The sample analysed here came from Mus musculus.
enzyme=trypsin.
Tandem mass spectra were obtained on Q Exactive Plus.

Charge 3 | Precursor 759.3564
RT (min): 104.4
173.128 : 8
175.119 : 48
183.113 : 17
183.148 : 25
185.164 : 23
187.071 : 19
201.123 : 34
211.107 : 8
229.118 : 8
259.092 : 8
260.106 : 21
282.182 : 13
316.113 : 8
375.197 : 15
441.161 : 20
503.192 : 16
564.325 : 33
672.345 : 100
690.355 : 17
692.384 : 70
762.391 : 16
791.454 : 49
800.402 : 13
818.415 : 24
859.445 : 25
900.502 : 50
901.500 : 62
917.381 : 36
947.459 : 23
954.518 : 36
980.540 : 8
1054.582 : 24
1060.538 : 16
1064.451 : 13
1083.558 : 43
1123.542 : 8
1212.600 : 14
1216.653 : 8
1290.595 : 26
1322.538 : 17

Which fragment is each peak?
175.119 y1, 187.071 b2, 316.113 b3, 564.325 y4, 692.384 y5, 791.454 y6, 917.381 b8, 954.518 y7, 1064.451 b9, 1083.558 y8, 1212.600 y9, 1322.538 b11

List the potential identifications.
{"ADETKDEQFEEYVQNFKR": 0.99}

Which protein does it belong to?
Amphiphysin (Amph, Q7TQF7), residues 31 to 48.

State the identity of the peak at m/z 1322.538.
The peak at m/z 1322.538 is assigned to b11, which represents the first 11 residues (ADETKDEQFEE), charge 1+.